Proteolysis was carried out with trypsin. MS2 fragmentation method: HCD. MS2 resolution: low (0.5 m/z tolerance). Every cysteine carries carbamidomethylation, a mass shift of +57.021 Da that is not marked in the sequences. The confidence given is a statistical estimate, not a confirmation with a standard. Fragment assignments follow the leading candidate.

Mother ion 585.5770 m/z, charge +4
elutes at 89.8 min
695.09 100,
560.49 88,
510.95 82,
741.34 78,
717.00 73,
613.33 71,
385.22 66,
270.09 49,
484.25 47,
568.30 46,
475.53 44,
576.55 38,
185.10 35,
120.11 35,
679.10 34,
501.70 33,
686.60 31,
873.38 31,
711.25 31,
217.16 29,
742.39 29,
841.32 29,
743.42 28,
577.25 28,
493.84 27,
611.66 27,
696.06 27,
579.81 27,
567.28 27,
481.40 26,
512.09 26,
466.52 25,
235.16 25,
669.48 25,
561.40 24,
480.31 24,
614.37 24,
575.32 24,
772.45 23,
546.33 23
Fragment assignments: 385.22 is y3, 484.25 is y4, 613.33 is y5, 741.34 is y6, 270.09 is b2, 510.95 is b9++, 560.49 is b10++, 695.09 is b13++, 576.55 is b16+++, 614.37 is y5 isotope, 742.39 is y6 isotope
Candidates: {"LRHDVVQTAVPDGPLQEVPLR": 0.99}
Modifications: none; Calculated mass: 2338.2757 Da; Explained intensity: 43%; Backbone bonds with an ion: 8 of 20; Order not shown by the fragments: L1-R2, H3-A9, P11-G13, P14-L15, P19-R21